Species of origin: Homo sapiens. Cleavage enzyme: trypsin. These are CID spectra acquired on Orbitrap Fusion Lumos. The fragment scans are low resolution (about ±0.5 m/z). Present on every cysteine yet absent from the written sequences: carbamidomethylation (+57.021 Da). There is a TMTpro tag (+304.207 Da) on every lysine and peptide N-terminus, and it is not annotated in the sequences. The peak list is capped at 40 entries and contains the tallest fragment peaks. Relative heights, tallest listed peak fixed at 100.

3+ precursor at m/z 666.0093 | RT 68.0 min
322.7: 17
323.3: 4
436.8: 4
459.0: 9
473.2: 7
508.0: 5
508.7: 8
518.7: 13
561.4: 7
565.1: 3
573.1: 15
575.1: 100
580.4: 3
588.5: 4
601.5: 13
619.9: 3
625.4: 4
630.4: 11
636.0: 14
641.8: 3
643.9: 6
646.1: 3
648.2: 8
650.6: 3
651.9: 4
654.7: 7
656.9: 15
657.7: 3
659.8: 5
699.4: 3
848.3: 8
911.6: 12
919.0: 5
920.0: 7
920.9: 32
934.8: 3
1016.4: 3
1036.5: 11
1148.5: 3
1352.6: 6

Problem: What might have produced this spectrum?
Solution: EMAPDFELDAELRR, confident, 98%

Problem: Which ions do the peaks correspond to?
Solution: 322.7 = y5++, 436.8 = y7++, 565.1 = b2+, 573.1 = y4+, 575.1 = y9++, 636.0 = b3+, 848.3 = b5+, 911.6 = b13++, 1148.5 = y9+, 1352.6 = b9+